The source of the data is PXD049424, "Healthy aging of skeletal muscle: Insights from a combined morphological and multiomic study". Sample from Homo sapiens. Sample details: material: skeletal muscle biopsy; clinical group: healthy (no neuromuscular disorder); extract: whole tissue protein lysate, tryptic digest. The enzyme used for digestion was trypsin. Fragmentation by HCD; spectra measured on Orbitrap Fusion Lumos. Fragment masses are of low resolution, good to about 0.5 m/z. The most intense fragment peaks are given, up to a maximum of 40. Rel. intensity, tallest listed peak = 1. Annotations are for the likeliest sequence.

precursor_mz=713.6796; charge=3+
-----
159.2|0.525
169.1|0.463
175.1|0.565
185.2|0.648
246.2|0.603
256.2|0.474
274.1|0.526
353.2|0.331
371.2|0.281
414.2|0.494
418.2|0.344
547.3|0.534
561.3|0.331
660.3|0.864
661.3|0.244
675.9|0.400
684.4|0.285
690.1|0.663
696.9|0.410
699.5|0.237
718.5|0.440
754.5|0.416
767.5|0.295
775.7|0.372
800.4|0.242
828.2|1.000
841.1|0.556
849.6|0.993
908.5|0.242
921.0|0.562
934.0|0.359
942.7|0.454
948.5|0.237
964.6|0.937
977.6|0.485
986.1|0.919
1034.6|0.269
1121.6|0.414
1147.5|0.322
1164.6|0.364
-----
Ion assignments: y1 +R 175.1, y3 +KD 418.2, y4 +E 547.3, y5 +L 660.3, y7 +MR[Deamidated] 948.5, y9 +SE 1164.6, y12(2+) +TGL 718.5, y13(2+) +D 775.7, y14(2+) +F 849.6, y15(2+) +W 942.7, y16(2+) +S 986.1, y17(2+) +P 1034.6, y17(3+) 690.1, b2 +AP 169.1, b3 +S 256.2, y6-NH3 800.4, y17-H2O(3+) or y17-NH3(3+) 684.4, immonium W 159.2, y5 isotope 661.3
Match: APSWFDTGLSEMR[Deamidated]LEKDR, probability 0.90
Formula: C93H143N25O31S; Calculated mass: 2138.0103 Da; Share of listed intensity explained: 48%; Bonds covered: 12 of 17; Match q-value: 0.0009; Protein: Alpha-crystallin B chain (CRYAB, P02511); Residues: 57-74; Protein's organism: Homo sapiens; Measured neutral mass: 2138.017 Da; Order taken from the database: T7-L9, S10-E11, M12-R13, K16-D17